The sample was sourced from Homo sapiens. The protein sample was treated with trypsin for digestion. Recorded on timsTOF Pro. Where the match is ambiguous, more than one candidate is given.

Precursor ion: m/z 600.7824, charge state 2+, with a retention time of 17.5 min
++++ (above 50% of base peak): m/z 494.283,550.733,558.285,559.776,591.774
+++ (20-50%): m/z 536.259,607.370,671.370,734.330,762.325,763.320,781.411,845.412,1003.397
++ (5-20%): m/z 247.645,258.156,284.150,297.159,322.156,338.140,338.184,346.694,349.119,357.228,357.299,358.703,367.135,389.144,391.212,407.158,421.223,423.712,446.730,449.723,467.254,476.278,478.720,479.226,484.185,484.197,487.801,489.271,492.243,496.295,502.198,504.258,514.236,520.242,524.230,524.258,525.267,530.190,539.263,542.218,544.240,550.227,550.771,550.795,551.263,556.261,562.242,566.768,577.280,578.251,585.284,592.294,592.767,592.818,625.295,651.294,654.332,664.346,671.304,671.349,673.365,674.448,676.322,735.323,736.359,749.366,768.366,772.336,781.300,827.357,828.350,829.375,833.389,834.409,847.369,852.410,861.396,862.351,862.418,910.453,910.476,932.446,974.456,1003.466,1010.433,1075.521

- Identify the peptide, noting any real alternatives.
    EPEC[Propionamide]IHVM[Oxidation]R (confidence 0.99)

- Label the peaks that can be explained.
  - 322.156: y2
- 421.223: y3
- 558.285: y4
- 671.370: y5
- 845.412: y6
- 974.456: y7
- 536.259: y8++
- 530.190: b4
- 258.156: y2-CH4SO
- 357.228: y3-CH4SO
- 494.283: y4-CH4SO
- 607.370: y5-CH4SO
- 781.411: y6-CH4SO
- 910.453: y7-CH4SO
- 504.258: y8-CH4SO++
- 338.140: b3-H2O
- 762.325: b6-H2O
- 861.396: b7-H2O
- 502.198: a4
- 591.774: precursor-H2O++
- 514.236: int(PEC[Propionamide]I)
- 651.294: int(PEC[Propionamide]IH)

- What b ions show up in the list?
  b4.

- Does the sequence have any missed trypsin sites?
  Zero.

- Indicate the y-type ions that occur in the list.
  y2, y3, y4, y5, y6, y7 and y8.

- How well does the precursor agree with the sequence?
  Theoretical m/z 600.7786; mass error +6.3 ppm.